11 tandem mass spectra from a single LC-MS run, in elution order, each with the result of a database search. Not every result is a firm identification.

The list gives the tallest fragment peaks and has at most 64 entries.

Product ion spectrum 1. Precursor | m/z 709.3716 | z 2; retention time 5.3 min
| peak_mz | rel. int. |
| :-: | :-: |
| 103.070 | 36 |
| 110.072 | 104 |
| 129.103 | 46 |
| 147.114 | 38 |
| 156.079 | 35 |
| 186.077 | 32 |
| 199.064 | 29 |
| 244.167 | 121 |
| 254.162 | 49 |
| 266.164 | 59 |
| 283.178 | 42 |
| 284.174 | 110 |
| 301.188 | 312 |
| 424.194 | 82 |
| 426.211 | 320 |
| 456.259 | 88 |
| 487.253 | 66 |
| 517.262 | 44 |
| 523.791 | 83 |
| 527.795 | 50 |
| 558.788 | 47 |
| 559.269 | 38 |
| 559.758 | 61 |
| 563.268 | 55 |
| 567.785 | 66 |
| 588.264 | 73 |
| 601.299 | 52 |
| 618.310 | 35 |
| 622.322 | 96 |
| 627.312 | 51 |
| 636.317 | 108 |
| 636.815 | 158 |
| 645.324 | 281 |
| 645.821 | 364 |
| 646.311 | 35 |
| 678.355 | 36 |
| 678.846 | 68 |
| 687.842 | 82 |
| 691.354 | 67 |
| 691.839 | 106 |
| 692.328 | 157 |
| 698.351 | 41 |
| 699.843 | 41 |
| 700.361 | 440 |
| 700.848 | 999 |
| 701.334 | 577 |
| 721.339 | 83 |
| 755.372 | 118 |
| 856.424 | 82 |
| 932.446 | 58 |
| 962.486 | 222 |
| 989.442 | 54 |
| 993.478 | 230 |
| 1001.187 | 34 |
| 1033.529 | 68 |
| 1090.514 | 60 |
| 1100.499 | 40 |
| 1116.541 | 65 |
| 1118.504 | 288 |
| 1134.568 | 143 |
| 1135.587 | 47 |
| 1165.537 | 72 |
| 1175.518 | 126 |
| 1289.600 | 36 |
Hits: {"RPNLAGHTDATHK": 0.90}
Modifications: none; Precursor error: +4.5 ppm; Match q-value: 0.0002; Taxon: Acididesulfobacillus acetoxydans
Interpreted peaks: immonium H (110.072) | y1-18 (129.103) | y1 (147.114) | b2 (254.162) | y2-18 (266.164) | y2 (284.174) | y4 (456.259) | b10^2+ (517.262) | b11-18^2+ (558.788) | b11-17^2+ (559.269) | b11^2+ (567.785) | y12-18^2+ (622.322) | b12-18^2+ (627.312) | b12^2+ (636.317) | b12^2+ 13C (636.815) | p-18^2+ (700.361) | b9 (962.486) | b10 (1033.529) | b11 (1134.568)
Apparently also in the isolation window: PRGDHTGPNGEGPK [z=2] - y2 (244.167) | y3 (301.188) | b4 (426.211) | y5 (487.253) | b5 (563.268) | y6 (601.299) | y7 (698.351) | b7 (721.339) | y8 (755.372) | y9 (856.424) | y10 (993.478) | b11 (1118.504) | b12 (1175.518)

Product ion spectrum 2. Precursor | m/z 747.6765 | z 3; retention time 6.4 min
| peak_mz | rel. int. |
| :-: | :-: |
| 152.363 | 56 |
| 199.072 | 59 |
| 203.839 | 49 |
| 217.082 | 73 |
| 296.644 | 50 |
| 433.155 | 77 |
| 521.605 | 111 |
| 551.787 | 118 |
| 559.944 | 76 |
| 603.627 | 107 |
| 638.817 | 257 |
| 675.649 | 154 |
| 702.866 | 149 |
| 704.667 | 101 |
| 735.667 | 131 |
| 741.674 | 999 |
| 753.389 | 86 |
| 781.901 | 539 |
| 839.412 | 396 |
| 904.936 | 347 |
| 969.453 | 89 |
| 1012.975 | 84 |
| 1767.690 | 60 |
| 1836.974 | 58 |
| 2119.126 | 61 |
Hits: {"ESSEMDGTKSSPAGTRETAGSR": 0.90}
Modifications: none; Precursor error: +4.5 ppm; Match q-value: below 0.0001; Taxon: Acididesulfobacillus acetoxydans
Interpreted peaks: b2-18 (199.072) | b2 (217.082) | b4 (433.155) | y11^2+ (551.787) | y13^2+ (638.817) | y20^3+ (675.649) | y14^2+ (702.866) | p-18^3+ (741.674) | y15^2+ (753.389) | y16^2+ (781.901) | y17^2+ (839.412) | y18^2+ (904.936) | y19^2+ (969.453) | y20^2+ (1012.975)

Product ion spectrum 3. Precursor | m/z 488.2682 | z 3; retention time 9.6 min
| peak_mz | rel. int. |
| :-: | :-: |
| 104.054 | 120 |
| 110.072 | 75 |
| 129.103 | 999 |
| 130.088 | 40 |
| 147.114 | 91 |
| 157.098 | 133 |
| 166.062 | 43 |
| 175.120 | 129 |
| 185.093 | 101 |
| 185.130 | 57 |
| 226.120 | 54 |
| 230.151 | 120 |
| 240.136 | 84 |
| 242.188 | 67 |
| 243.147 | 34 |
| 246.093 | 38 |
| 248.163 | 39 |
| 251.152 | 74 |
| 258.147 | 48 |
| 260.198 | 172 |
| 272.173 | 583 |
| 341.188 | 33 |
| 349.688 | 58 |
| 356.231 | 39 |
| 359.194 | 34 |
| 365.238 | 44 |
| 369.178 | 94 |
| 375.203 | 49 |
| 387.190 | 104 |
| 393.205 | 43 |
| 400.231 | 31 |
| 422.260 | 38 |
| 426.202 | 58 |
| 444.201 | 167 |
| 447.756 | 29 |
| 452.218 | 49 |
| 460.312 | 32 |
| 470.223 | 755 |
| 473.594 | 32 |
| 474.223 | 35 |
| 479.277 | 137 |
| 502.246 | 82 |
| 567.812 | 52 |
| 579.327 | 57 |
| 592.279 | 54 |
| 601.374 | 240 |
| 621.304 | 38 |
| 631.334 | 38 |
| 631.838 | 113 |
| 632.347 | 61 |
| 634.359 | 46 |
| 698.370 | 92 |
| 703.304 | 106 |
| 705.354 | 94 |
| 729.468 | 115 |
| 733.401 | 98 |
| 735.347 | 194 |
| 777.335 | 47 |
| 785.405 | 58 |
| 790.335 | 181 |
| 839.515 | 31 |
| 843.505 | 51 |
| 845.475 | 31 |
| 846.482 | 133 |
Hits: {"IHTGIGVSPVHM[Oxidation]AK": 0.90}
Modifications: oxidation on M12; Precursor error: +4.5 ppm; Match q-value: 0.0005; Taxon: Acididesulfobacillus acetoxydans
Interpreted peaks: immonium M (104.054) | immonium H (110.072) | y1-18 (129.103) | y1-17 (130.088) | y1 (147.114) | b2 (251.152) | y6^2+ (349.688) | y7^2+ (393.205) | y4 (502.246) | b6 (579.327) | y6 (698.370) | y7 (785.405)

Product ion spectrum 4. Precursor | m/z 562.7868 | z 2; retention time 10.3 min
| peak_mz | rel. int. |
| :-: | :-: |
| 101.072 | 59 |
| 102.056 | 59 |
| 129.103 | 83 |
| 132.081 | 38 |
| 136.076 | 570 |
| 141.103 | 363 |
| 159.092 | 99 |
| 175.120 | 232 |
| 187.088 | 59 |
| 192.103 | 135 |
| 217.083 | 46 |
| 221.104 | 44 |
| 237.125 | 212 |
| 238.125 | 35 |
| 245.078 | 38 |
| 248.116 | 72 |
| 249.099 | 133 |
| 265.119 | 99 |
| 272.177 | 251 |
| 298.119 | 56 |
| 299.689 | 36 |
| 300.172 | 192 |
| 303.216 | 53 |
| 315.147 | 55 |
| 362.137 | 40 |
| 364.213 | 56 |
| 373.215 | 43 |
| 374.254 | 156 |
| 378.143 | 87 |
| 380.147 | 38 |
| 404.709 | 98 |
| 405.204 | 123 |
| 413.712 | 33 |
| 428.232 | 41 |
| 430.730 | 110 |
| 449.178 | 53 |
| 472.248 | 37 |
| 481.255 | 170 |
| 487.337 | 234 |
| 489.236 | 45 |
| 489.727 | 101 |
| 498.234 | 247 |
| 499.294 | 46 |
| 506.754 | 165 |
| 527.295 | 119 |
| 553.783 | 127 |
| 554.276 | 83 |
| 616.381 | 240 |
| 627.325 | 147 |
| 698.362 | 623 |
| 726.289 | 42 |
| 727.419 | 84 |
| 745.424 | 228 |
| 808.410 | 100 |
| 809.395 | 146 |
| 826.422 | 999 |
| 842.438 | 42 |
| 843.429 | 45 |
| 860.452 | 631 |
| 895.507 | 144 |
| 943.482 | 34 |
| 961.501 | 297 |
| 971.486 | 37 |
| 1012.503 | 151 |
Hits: {"VSTNSGLYQR": 0.60, "anything else": 0.40}
Interpreted peaks: immonium Q (101.072) | immonium Y (136.076) | y1 (175.120) | b5 (489.236) | p-18^2+ (553.783) | p-17^2+ (554.276)
Apparently also in the isolation window: IWQAESHVR [z=2] - b2 (300.172) | b3 (428.232) | y5 (627.325) | y6 (698.362) | y7 (826.422) | y8 (1012.503)

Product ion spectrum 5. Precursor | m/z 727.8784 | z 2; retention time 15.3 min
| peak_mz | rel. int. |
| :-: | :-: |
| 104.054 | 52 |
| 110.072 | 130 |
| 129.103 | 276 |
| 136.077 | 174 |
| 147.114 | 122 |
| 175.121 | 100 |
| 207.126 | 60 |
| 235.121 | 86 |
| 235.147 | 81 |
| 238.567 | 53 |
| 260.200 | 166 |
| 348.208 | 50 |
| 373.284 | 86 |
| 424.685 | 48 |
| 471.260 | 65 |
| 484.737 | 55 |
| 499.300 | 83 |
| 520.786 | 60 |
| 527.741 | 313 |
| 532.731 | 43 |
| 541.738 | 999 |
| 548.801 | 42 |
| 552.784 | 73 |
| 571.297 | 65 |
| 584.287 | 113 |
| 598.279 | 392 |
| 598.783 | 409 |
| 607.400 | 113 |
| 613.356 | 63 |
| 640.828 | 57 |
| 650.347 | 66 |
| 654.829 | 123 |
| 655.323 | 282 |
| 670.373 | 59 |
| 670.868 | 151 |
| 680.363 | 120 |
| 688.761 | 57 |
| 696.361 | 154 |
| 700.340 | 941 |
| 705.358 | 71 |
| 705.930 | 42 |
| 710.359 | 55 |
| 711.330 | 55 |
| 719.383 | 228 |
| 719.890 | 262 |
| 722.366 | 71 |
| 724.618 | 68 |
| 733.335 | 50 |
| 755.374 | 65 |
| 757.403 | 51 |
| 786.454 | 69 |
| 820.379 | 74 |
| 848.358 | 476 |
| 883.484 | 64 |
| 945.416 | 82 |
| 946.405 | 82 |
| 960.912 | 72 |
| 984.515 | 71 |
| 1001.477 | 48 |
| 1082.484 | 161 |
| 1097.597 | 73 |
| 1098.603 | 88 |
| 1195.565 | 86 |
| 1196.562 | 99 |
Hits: {"DRNGEFEPHIIK": 0.90}
Modifications: none; Precursor error: +7.5 ppm; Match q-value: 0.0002
Interpreted peaks: immonium H (110.072) | y1-18 (129.103) | y1 (147.114) | y2 (260.200) | PHI internal (348.208) | y3 (373.284) | b7^2+ (424.685) | b9-18^2+ (532.731) | b9^2+ (541.738) | b10^2+ (598.279) | b10^2+ 13C (598.783) | y5 (607.400) | b11^2+ (654.829) | y11^2+ (670.373) | b7 (848.358) | b8 (945.416) | b9 (1082.484) | b10 (1195.565) | b10 13C (1196.562)

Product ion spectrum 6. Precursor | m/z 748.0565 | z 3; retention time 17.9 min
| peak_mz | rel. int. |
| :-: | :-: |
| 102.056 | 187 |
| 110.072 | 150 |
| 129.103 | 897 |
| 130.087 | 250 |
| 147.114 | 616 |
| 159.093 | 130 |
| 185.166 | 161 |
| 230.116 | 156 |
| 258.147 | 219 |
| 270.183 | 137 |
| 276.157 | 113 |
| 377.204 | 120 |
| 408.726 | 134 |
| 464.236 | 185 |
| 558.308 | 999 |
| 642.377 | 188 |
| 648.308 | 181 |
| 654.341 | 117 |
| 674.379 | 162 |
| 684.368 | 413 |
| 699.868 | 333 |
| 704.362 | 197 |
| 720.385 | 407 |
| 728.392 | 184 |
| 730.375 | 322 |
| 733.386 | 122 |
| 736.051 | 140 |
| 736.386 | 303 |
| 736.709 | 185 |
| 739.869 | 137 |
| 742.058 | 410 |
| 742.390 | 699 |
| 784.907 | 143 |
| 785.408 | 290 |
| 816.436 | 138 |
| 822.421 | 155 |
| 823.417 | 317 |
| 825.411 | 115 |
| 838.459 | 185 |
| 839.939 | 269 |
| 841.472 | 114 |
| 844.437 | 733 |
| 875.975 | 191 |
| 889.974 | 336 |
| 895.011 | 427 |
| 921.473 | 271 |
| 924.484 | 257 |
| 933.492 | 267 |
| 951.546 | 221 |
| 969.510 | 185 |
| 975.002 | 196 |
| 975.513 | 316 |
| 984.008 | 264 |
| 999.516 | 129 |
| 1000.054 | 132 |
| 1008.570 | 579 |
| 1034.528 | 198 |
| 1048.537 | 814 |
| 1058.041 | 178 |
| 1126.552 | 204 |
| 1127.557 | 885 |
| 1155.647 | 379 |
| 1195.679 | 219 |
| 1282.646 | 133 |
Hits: {"ASFGREPVPADVGREPLSTEK": 0.90}
Modifications: none; Precursor error: +3.9 ppm; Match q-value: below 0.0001
Interpreted peaks: immonium E (102.056) | y1-18 (129.103) | y1-17 (130.087) | y1 (147.114) | y2-18 (258.147) | y2 (276.157) | y3 (377.204) | y4 (464.236) | y10^2+ (558.308) | b6 (648.308) | y6 (674.379) | y13^2+ (699.868) | b14^2+ (720.385) | p-18^3+ (742.058) | p-17^3+ (742.390) | b15^2+ (784.907) | y7-18 (785.408) | a8 (816.436) | b8 (844.437) | b17^2+ (889.974) | b18-18^2+ (924.484) | b18^2+ (933.492) | b19-18^2+ (975.002) | b19-17^2+ (975.513) | b19^2+ (984.008) | y9-17 (999.516) | b20^2+ (1048.537) | b11 (1127.557)

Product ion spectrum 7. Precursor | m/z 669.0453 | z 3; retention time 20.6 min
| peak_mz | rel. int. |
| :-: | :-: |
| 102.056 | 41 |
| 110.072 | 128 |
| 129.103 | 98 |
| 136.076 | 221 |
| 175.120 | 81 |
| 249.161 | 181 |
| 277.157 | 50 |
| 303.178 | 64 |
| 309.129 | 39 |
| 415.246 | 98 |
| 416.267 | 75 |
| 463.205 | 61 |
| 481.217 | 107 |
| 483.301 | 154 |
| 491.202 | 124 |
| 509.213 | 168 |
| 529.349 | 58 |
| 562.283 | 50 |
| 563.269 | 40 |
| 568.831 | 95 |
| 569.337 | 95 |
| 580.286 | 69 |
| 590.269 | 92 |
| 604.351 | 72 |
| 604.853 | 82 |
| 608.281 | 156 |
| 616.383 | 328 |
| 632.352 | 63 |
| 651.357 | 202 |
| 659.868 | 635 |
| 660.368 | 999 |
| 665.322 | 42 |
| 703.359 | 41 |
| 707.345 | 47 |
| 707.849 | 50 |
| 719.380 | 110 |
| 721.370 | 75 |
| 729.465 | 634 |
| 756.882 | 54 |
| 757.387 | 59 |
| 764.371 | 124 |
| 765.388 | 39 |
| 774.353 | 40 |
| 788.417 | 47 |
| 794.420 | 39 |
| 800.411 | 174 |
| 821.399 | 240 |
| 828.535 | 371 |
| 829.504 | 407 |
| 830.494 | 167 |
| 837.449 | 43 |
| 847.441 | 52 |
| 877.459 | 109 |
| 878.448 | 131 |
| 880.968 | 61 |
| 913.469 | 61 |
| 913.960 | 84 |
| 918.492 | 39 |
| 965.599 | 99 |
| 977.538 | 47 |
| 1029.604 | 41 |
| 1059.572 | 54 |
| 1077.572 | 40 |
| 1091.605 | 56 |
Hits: {"GDQHVQVLVTVPTKLNEK": 0.90}
Modifications: none; Precursor error: +6.8 ppm; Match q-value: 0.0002; Taxon: Acididesulfobacillus acetoxydans
Interpreted peaks: immonium E (102.056) | immonium H (110.072) | y1-18 (129.103) | y7^2+ (415.246) | b7 (764.371) | b8 (877.459) | y9 (1029.604) | b10-18 (1059.572) | b10 (1077.572)
Apparently also in the isolation window: EAGNHVISILGAR [z=2] - y1 (175.120) | y3 (303.178) | y4 (416.267) | b5 (509.213) | y5 (529.349) | b6 (608.281) | y6 (616.383) | b7 (721.370) | y7 (729.465) | y8 (828.535) | y9 (965.599)

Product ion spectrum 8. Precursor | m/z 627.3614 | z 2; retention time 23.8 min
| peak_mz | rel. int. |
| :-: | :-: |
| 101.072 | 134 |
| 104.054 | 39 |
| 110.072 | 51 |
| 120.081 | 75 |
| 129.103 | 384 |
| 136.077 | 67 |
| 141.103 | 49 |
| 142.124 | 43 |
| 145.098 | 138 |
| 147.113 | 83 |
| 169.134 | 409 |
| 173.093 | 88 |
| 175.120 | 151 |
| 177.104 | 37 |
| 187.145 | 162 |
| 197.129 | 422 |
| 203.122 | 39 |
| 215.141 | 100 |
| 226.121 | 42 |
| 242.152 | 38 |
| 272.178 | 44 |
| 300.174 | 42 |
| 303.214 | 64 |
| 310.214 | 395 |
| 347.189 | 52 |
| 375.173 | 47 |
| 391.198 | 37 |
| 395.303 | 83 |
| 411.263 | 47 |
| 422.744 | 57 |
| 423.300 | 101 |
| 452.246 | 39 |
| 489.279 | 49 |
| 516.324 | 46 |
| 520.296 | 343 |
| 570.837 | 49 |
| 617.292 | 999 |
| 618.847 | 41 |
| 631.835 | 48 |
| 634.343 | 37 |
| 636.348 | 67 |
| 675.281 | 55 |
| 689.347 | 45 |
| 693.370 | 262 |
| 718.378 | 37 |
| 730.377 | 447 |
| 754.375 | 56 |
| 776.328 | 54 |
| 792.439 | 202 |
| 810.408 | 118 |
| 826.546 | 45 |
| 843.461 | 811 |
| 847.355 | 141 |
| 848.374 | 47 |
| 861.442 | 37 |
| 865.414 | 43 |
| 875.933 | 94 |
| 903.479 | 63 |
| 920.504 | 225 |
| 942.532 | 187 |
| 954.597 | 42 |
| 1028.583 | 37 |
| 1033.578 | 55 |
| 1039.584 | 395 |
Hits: {"LTPVLLPESER": 0.99}
Modifications: none; Precursor error: +4.4 ppm; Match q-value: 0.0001; Taxon: Acididesulfobacillus acetoxydans
Interpreted peaks: y1 (175.120) | a2 (187.145) | b2-18 (197.129) | b2 (215.141) | PVL internal (310.214) | y3 (391.198) | b4 (411.263) | PVLL internal (423.300) | y9^2+ (520.296) | y5 (617.292) | p-17^2+ (618.847) | y6 (730.377) | y7 (843.461) | y8 (942.532) | y9 (1039.584)

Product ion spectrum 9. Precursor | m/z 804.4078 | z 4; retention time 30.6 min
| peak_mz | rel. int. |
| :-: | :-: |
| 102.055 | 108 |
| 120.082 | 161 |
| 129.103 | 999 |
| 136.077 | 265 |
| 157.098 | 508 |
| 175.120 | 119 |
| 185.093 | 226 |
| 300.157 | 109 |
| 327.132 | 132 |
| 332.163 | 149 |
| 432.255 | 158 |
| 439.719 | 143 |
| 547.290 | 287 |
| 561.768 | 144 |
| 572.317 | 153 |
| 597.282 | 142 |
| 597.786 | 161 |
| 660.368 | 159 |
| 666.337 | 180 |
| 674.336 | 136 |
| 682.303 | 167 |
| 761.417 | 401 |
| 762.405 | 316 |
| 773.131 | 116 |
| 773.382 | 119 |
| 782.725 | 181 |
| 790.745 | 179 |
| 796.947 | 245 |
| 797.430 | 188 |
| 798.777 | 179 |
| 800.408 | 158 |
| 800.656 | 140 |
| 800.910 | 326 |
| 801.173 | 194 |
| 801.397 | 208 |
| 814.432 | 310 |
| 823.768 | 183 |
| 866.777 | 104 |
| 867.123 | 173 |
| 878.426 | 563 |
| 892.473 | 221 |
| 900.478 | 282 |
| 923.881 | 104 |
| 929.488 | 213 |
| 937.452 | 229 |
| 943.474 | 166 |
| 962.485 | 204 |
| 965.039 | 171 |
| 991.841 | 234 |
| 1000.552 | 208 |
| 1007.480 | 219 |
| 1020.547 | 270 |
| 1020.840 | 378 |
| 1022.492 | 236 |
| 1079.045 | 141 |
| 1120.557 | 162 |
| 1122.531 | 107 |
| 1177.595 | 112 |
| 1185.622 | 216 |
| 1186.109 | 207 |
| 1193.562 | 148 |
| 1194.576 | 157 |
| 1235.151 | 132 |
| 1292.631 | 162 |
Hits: {"GVSSGETEVSEQELRVIDQELGSNVGDRKP": 0.60, "anything else": 0.40}
Interpreted peaks: immonium E (102.055) | a2 (129.103) | b2 (157.098) | y5 (572.317) | y9 (929.488) | b19^2+ (1022.492)

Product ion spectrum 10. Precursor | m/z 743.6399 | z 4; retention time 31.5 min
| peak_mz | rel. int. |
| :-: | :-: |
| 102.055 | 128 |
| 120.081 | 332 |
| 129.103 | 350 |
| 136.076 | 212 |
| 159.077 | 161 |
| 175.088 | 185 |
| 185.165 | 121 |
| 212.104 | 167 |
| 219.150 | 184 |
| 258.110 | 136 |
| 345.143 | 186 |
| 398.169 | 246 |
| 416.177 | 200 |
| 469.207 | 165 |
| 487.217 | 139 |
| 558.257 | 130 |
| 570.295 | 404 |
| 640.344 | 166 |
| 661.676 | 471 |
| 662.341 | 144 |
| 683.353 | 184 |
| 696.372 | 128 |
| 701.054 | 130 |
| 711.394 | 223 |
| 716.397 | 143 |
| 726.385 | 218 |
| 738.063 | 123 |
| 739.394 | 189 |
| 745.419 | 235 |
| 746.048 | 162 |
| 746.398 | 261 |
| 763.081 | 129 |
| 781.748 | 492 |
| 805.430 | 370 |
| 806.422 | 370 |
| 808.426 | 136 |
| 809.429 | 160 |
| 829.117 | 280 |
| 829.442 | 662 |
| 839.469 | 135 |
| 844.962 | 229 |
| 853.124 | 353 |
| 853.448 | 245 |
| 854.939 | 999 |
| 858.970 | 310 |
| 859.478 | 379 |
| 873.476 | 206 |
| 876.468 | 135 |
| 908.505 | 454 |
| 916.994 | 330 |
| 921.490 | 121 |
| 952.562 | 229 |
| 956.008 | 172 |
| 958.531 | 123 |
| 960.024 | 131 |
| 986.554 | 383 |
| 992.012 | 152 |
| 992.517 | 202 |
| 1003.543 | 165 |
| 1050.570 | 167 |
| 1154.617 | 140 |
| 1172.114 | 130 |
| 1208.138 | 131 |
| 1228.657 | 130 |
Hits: {"ASADAAAAGGEQGVVSAQKAVEGAEKALATSR": 0.90}
Modifications: none; Precursor error: +10.0 ppm; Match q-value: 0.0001; Taxon: Acididesulfobacillus acetoxydans
Interpreted peaks: immonium E (102.055) | b2 (159.077) | b3-18 (212.104) | ADA internal (258.110) | b4 (345.143) | b5-18 (398.169) | b5 (416.177) | b6-18 (469.207) | b6 (487.217) | b7 (558.257) | p-17^4+ (739.394) | y24^3+ (781.748) | y25^3+ (805.430) | y26^3+ (829.117) | y17^2+ (858.970) | y17^2+ 13C (859.478) | y28^3+ (876.468) | y18^2+ (908.505) | y20^2+ (986.554) | y10 (1003.543) | y21^2+ (1050.570) | y24^2+ (1172.114)

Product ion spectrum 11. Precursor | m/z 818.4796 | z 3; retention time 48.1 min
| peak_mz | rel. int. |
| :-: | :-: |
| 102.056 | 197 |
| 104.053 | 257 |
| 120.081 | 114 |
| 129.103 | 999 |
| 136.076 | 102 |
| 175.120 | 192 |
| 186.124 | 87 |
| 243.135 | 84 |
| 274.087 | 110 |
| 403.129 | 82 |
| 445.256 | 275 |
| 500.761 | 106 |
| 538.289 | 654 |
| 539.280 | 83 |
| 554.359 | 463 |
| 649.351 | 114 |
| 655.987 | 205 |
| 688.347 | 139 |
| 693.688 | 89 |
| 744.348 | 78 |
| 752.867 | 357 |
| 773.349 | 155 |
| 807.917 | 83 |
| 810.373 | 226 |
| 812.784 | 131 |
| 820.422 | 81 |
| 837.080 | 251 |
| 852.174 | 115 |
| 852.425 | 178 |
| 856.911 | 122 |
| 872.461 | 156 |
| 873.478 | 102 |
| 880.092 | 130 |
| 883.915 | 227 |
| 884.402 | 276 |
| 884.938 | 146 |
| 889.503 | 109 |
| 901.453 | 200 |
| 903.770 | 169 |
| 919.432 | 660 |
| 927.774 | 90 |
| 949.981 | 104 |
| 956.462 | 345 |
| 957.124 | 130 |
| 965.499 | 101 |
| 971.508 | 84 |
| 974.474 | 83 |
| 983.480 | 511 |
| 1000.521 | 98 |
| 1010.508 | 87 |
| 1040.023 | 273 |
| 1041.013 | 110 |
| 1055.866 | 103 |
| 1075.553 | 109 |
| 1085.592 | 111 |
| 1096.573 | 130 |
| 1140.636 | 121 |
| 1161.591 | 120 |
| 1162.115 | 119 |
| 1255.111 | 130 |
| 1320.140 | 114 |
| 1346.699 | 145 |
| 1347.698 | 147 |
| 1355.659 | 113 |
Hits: {"IGISSVEELFRDIPEPVRLKR": 0.60, "anything else": 0.40}
Interpreted peaks: immonium E (102.056) | immonium F (120.081) | y1 (175.120) | y9^2+ (554.359) | p-17^3+ (812.784) | b10 (1075.553) | y18^2+ (1085.592) | b12 (1346.699) | b12 13C (1347.698)

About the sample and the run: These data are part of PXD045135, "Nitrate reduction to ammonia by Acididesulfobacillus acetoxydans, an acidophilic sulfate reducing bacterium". Organism: Acididesulfobacillus acetoxydans. Sample conditions: strain: DSM 29876; material: cells; medium: anoxic basal medium with glycerol and yeast extract; time: mid-exponential phase; treatment: sulfate as electron acceptor (20 mM sulfate). The protein sample was treated with trypsin for digestion. Spectra were acquired by HCD fragmentation; the instrument was Orbitrap Exploris 480.